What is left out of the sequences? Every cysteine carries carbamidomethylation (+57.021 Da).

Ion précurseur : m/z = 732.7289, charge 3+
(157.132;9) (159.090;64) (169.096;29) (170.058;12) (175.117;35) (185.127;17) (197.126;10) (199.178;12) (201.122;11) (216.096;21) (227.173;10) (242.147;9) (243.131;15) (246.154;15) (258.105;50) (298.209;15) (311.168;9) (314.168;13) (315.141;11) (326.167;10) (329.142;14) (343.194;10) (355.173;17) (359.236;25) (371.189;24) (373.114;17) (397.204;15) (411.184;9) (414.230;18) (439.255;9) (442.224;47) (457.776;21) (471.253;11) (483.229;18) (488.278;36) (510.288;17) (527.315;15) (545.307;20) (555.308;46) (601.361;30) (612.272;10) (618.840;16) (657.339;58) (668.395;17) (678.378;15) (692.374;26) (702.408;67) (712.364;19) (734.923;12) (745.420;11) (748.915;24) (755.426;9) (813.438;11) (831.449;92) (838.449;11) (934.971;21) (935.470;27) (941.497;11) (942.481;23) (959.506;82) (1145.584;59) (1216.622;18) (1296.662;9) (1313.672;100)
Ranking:
* GAELALLSQPAWQETLELAR [0.99]
Mods: none; Formula: C98H158N26O31; Precursor error: +2.8 ppm; Share of listed intensity explained: 78%; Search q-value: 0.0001; Measured neutral mass: 2195.165 Da; Order taken from the database: G1-E3
Marked peaks:
(157.132;9) [int. LA-CO] (159.090;64) [imm. W] (169.096;29) [int. PA] (170.058;12) [n/a] (175.117;35) [y1] (185.127;17) [int. LA] (197.126;10) [n/a] (199.178;12) [int. LL-CO] (201.122;11) [int. LS] (216.096;21) [int. SQ] (227.173;10) [int. LL] (242.147;9) [n/a] (243.131;15) [int. EL] (246.154;15) [y2] (258.105;50) [b3] (298.209;15) [int. LAL] (311.168;9) [n/a] (314.168;13) [int. AEL] (315.141;11) [int. WQ] (326.167;10) [n/a] (329.142;14) [n/a] (343.194;10) [y6-NH3^2] (355.173;17) [int. PAW] (359.236;25) [y3] (371.189;24) [b4] (373.114;17) [n/a] (397.204;15) [n/a] (411.184;9) [n/a] (414.230;18) [a5] (439.255;9) [n/a] (442.224;47) [b5] (457.776;21) [n/a] (471.253;11) [y4-NH3] (483.229;18) [int. QPAW] (488.278;36) [y4] (510.288;17) [n/a] (527.315;15) [a6] (545.307;20) [n/a] (555.308;46) [b6] (601.361;30) [y5] (612.272;10) [int. PAWQE] (618.840;16) [n/a] (657.339;58) [y11^2] (668.395;17) [b7] (678.378;15) [n/a] (692.374;26) [n/a] (702.408;67) [y6] (712.364;19) [y12-H2O^2] (734.923;12) [n/a] (745.420;11) [n/a] (748.915;24) [n/a] (755.426;9) [b8] (813.438;11) [y7-H2O] (831.449;92) [y7] (838.449;11) [n/a] (934.971;21) [n/a] (935.470;27) [n/a] (941.497;11) [y8-H2O] (942.481;23) [y8-NH3] (959.506;82) [y8] (1145.584;59) [y9] (1216.622;18) [y10] (1296.662;9) [n/a] (1313.672;100) [y11]

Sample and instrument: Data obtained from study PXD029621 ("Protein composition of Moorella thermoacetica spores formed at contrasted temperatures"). Source organism: Moorella thermoacetica ATCC 39073. Sample details: strain: ATCC 39073; material: spores; treatment: sporulation at 55 °C; medium: meat liver agar; extract: total spore protein extract. The peptides result from digestion with trypsin. Precursors were fragmented using HCD; instrument: Exactive Plus.